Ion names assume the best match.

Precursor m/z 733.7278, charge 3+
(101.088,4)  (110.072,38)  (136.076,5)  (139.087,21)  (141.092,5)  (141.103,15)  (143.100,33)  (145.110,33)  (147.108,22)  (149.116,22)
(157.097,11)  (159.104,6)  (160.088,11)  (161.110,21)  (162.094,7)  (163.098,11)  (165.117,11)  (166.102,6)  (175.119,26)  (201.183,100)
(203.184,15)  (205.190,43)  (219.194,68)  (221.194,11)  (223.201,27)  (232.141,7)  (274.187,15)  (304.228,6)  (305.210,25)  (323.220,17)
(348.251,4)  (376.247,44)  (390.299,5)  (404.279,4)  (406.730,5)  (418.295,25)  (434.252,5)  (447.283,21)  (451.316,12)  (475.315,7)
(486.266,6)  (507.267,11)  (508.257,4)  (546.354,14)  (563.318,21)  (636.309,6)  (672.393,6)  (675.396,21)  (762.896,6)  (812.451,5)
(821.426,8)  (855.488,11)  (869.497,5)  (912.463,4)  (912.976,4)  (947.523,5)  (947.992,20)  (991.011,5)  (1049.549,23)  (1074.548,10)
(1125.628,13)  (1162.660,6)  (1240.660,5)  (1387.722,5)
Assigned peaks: y1 (175.119); y2 (232.141); y4 (507.267); y5 (636.309); y7 (1125.628); y7(2+) (563.318); y8 (1240.660); y9 (1387.722); y10(2+) (762.896); y13(2+) (912.463); b1 (376.247); b2 (447.283); b3 (546.354); b4 (675.396); b5 (812.451); b5(2+) (406.730); b7 (1074.548); a1 (348.251); H immonium (110.072); tag ion (305.210)
Leading candidate: (itraq8)-AAVEHFDGK(itraq8)EFQGR (confidence 0.99)
Modified residues: an iTRAQ 8-plex tag on the N-terminus and an iTRAQ 8-plex tag on K9 | Formula: C84[13C]14H151N27[15N]2O28 | Calculated monoisotopic mass: 2198.1694 Da | Share of listed intensity explained: 29% | Bond coverage: 11 of 13 | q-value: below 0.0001 | Observed mass: 2198.162 Da | Stretches of unproven order: G8-K9, F11-Q12

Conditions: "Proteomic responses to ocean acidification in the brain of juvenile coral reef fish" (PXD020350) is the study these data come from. Material from Acanthochromis polyacanthus was analysed. Sample conditions: material: whole brain; time: juvenile, 5 weeks old; extract: protein, tryptic peptides, SCX fractionated; mixed channels: control and elevated CO2 (short-term, long-term, inter-generational) for sensitive and tolerant parental phenotypes. Digested with trypsin. Data were collected on Q Exactive HF.